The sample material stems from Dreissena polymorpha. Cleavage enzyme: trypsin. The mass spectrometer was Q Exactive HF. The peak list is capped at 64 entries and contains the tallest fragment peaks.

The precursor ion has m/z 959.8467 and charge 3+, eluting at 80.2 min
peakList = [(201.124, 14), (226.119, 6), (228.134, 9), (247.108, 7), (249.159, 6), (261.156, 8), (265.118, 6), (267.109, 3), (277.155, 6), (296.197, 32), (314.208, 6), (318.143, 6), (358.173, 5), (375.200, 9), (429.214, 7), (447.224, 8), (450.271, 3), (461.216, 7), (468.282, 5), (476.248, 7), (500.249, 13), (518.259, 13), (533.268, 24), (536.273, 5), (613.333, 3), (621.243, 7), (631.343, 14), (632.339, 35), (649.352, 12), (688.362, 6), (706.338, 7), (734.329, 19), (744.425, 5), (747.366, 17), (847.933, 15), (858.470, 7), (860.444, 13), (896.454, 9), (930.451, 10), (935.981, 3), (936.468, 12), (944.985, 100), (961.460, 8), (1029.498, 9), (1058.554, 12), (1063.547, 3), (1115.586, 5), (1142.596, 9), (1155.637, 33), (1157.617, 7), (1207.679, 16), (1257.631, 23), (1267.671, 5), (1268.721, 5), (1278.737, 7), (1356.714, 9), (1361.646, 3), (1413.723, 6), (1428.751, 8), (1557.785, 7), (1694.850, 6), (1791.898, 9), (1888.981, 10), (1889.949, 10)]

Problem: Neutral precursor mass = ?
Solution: It comes to 2876.518 Da, via (m/z − 1.00728) × 3.

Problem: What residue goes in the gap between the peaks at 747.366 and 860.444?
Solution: The residue matching the gap of 113.078 is leucine or isoleucine (L/I), residue mass 113.084.

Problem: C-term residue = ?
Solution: Lysine, written K.

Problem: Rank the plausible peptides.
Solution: {"LSLYTALGGIPPHEC(cam)LPVVLDVGTNNK": "99%"}

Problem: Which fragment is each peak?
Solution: 261.156 is y2, 375.200 is y3, 476.248 is y4, 533.268 is y5, 632.339 is y6, 747.366 is y7, 860.444 is y8, 1155.637 is y11, 1268.721 is y12, 1428.751 is y13, 1557.785 is y14, 1694.850 is y15, 847.933 is y15(2+), 1791.898 is y16, 896.454 is y16(2+), 1888.981 is y17, 944.985 is y17(2+), 1058.554 is y20(2+), 201.124 is b2, 314.208 is b3, 649.352 is b6, 358.173 is y3-NH3, 935.981 is y17-H2O(2+), 936.468 is y17-NH3(2+), 296.197 is b3-H2O, 631.343 is b6-H2O, 744.425 is b7-H2O, 858.470 is b9-H2O, 228.134 is int LGG, 247.108 is int YT-H2O, 249.159 is int LY-CO, 265.118 is int YT, 267.109 is int HE, 277.155 is int LY, 461.216 is int PPHE, 621.243 is int PPHEC(cam), 734.329 is int PPHEC(cam)L